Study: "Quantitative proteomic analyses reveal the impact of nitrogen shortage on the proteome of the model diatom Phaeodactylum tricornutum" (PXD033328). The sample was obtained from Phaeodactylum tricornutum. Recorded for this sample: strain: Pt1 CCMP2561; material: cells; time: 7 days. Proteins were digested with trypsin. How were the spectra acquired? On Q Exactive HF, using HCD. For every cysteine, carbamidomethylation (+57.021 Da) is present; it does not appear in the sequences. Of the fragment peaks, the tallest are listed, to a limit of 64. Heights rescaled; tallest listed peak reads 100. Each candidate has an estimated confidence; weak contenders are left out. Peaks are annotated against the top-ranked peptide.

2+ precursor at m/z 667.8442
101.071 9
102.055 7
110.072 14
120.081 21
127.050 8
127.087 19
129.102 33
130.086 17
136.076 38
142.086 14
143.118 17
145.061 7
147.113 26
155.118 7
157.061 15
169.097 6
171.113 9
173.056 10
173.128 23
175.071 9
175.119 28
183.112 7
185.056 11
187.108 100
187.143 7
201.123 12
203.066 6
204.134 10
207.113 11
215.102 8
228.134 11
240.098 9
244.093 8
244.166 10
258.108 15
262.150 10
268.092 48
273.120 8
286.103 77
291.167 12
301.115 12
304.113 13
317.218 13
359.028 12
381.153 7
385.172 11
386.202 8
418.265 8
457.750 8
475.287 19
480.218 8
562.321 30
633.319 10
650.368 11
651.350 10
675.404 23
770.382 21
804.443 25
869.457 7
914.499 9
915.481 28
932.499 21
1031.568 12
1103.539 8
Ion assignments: 147.113 (y1+), 317.218 (y3+), 418.265 (y4+), 475.287 (y5+), 562.321 (y6+), 675.404 (y7+), 804.443 (y8+), 932.499 (y9+), 1031.568 (y10+), 203.066 (b2+), 304.113 (b3+), 129.102 (y1-H2O+), 130.086 (y1-NH3+), 914.499 (y9-H2O+), 915.481 (y9-NH3+), 457.750 (y9-H2O++), 185.056 (b2-H2O+), 286.103 (b3-H2O+), 385.172 (b4-H2O+), 175.071 (a2+), 101.071 (Imm-Q), 102.055 (Imm-E)
Best match: DSTVQELSGTGLK, almost certain
Modified residues: none
Precursor error: +1.0 ppm
Explained intensity: 40%
Backbone bonds with an ion: 10 of 12
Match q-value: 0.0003
Protein match: Uncharacterized protein (PTTT1_LOCUS19524, A0A8J9TKH5)
Taxon: Phaeodactylum tricornutum